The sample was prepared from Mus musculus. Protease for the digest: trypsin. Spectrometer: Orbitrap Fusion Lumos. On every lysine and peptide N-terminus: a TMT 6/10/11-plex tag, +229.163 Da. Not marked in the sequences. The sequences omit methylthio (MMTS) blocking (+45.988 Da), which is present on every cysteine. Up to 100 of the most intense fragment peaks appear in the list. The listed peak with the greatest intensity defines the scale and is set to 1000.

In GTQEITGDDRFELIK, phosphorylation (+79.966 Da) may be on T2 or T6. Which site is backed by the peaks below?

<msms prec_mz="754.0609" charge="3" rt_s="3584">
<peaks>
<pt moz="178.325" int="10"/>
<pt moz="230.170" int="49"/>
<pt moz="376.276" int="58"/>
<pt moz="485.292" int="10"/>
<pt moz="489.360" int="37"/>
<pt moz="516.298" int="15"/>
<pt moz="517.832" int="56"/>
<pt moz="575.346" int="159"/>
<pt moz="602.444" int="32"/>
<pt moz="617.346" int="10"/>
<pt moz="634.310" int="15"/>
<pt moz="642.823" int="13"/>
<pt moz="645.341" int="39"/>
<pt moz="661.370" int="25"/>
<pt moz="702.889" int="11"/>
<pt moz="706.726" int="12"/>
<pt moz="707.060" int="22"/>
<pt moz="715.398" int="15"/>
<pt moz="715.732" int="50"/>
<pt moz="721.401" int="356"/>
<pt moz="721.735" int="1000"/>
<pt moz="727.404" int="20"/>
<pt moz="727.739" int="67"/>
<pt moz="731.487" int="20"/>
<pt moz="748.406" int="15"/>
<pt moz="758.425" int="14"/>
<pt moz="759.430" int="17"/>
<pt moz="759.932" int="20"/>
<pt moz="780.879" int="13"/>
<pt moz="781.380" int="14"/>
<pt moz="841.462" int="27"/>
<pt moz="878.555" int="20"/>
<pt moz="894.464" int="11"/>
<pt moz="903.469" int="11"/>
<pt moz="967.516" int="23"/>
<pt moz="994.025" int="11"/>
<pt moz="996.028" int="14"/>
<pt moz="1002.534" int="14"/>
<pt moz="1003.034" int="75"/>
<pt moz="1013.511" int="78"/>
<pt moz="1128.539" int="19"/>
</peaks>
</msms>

The observation of b3 at 516.298, b4 at 645.341 and b5 at 758.425 is consistent with T6 and inconsistent with T2. The modification is assigned to T6: GTQEIT(ph)GDDRFELIK.

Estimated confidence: near certain, 99%
Fragment annotation:
tag ion	230.170
y1	376.276
y2	489.360
b3	516.298
y6++	517.832
y7++	575.346
y3	602.444
a4	617.346
b10-H3PO4++	642.823
b4	645.341
y9++	661.370
y10-H3PO4++	702.889
p-H3PO4+++	721.401
y4	731.487
b5	758.425
y11-H3PO4++	759.430
y11-H3PO4++ iso1	759.932
b12-H3PO4++	780.879
b12-H3PO4++ iso1	781.380
b6-H3PO4	841.462
y5	878.555
b8-H3PO4	1013.511
b9-H3PO4	1128.539